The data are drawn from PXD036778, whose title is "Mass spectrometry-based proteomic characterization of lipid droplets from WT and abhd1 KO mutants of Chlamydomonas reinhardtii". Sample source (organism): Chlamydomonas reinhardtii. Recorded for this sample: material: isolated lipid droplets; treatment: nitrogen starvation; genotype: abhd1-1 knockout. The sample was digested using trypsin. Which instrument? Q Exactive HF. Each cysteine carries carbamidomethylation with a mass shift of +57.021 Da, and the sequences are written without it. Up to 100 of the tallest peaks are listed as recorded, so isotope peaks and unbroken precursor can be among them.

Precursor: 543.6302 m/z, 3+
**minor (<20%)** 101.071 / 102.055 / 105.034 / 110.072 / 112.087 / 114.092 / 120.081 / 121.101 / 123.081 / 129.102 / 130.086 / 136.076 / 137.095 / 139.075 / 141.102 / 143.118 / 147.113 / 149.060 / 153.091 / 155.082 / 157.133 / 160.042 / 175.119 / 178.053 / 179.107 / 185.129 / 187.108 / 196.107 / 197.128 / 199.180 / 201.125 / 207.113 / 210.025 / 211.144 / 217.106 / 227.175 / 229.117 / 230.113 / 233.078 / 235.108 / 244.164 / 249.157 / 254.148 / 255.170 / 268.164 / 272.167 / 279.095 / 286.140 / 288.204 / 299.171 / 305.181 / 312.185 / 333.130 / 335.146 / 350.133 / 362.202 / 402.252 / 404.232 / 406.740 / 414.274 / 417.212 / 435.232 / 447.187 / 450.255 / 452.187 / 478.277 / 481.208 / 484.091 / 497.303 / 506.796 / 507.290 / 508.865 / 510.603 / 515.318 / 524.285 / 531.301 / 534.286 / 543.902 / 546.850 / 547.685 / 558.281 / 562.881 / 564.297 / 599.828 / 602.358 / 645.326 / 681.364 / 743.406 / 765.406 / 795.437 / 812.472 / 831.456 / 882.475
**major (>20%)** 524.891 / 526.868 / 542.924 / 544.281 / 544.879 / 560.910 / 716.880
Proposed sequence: VPAYDALSPLEAARR - secure
Modifications: none | Molecular formula: C72H117N21O22 | Intensity explained: 17% | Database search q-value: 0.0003 | Protein: protein-S-isoprenylcysteine alpha-carbonyl methylesterase (CHLRE_02g119100v5, A0A2K3E3I2) | Protein positions: 413-427 | Organism: Chlamydomonas reinhardtii
Interpreted peaks:
imm E	102.055
imm R-17	112.087
imm Y	136.076
y1	175.119
b2	197.128
b3	268.164
int. AYD	350.133
y3	402.252
y7^2+	406.740
int. PAYD	447.187
y8^2+	450.255
y9^2+	506.796
y14^3+	510.603
y11^2+	599.828
y12^2+	681.364
y13^2+	716.880
y14^2+	765.406
y7	812.472
y8-17	882.475